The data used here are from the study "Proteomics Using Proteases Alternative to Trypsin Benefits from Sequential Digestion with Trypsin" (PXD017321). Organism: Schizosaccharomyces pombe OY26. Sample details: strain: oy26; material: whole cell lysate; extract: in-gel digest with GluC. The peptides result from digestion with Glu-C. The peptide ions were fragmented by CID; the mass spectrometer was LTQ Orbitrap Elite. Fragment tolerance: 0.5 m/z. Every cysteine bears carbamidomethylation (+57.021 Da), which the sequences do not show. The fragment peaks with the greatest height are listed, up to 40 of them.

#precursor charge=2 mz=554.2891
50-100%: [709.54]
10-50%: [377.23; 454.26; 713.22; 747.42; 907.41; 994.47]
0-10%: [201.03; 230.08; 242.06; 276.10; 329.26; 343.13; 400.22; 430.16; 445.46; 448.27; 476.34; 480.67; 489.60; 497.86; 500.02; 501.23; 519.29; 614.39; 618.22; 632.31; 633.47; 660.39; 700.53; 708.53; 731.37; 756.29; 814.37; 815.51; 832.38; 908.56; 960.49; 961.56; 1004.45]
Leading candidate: ISCSLAVTKE
Conf.: very high, 98%
Formula: C46H82N12O17S
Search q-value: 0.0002
From protein: T-complex protein 1 subunit epsilon (cct5, Q9UTM4)
Peak assignments: 201.03 -> b2, 276.10 -> y2, 343.13 -> b3-H2O, 377.23 -> y3, 430.16 -> b4-H2O, 448.27 -> b4, 454.26 -> y8²⁺, 476.34 -> y4, 497.86 -> y9²⁺, 614.39 -> b6-H2O, 632.31 -> b6, 633.47 -> b6 isotope, 660.39 -> y6, 713.22 -> b7-H2O, 731.37 -> b7, 747.42 -> y7, 814.37 -> b8-H2O, 815.51 -> b8-H2O isotope, 832.38 -> b8, 907.41 -> y8, 908.56 -> y8 isotope, 960.49 -> b9, 961.56 -> b9 isotope, 994.47 -> y9